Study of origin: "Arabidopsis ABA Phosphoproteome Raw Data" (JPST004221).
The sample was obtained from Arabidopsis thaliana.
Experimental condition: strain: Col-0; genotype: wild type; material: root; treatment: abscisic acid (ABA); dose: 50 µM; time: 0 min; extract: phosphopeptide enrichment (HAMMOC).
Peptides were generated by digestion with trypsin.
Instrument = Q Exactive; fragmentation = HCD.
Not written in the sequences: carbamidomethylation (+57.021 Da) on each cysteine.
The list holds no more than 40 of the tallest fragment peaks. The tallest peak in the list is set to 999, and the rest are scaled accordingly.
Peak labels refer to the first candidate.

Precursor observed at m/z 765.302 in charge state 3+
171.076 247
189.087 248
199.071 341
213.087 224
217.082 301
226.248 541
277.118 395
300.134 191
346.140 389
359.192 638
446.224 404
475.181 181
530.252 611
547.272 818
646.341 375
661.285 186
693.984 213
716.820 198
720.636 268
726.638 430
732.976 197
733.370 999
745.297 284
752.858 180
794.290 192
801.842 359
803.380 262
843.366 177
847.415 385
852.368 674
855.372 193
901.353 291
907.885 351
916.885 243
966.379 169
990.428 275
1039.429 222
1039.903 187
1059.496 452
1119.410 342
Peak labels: a2 at 189.087, b2-H2O at 199.071, internal PD at 213.087, b2 at 217.082, internal FE at 277.118, b3-H2O at 346.140, y3 at 359.192, y4 at 446.224, b4-H2O at 475.181, y10²⁺ at 530.252, y5 at 547.272, y6 at 646.341, y7 at 733.370, y14-H3PO4²⁺ at 745.297, y14²⁺ at 794.290, y15-H3PO4²⁺ at 801.842, y8 at 847.415, y16-H3PO4²⁺ at 852.368, y16²⁺ at 901.353, y17-H3PO4²⁺ at 916.885, y18-H3PO4²⁺ at 990.428, y10 at 1059.496
ID: ESFETLS[+79.9663]HGS[+79.9663]PDNSVTSPDK, high
Modified residues: phosphorylation on S7 and phosphorylation on S10; Calculated mass: 2292.8825 Da; Matched intensity: 67%; Neutral mass: 2292.884 Da; Residues whose order the peaks leave open: E1-S2, F3-E4, T5-L6, S7-S10, P11-D12, P18-K20